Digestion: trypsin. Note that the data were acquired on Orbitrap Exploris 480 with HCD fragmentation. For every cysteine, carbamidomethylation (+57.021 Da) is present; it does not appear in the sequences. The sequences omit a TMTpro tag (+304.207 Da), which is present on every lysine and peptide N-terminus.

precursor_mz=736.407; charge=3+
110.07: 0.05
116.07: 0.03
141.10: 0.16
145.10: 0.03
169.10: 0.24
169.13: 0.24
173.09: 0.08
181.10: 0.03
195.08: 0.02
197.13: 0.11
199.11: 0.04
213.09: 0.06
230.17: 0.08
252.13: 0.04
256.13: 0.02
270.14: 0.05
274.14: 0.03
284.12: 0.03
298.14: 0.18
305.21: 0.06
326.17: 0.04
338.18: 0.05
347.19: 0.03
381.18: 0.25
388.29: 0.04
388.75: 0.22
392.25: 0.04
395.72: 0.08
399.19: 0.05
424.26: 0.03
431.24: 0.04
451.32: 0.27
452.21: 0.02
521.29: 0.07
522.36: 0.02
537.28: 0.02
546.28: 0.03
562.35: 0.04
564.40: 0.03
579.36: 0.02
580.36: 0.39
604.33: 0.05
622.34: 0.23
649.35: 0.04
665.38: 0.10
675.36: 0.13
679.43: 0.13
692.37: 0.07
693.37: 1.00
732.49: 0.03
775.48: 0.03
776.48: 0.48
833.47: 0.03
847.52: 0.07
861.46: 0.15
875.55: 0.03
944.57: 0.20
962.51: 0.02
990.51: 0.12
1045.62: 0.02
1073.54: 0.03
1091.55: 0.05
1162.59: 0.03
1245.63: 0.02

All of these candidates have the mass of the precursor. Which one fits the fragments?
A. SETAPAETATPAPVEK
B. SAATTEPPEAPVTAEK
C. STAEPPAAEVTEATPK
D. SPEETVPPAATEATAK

It's A: SETAPAETATPAPVEK. How many b and y ions does each candidate match? 17 for A, 4 for B, 3 for C and 3 for D.

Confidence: 99%
Peak annotations: internal AP-CO 141.10; internal TA-CO 145.10; internal AP 169.10; internal PV-CO 169.13; internal TA 173.09; internal TP-H2O 181.10; internal PV 197.13; internal TP 199.11; internal TAP-H2O 252.13; internal TAT-H2O 256.13; internal TAP 270.14; internal TAT 274.14; internal PAE 298.14; whole tag 305.21; internal PVE 326.17; y4++ 388.75; b1+ 392.25; internal ETAP 399.19; y5++ 424.26; y1+ 451.32; b2+ 521.29; y2-H2O+ 562.35; y2+ 580.36; b3-H2O+ 604.33; b3+ 622.34; a4+ 665.38; b4-H2O+ 675.36; y3+ 679.43; b4+ 693.37; y4+ 776.48; a6+ 833.47; y5+ 847.52; b6+ 861.46; y6+ 944.57; a7+ 962.51; b7+ 990.51; y7+ 1045.62; b8-H2O+ 1073.54; b8+ 1091.55; b9+ 1162.59; b10-H2O+ 1245.63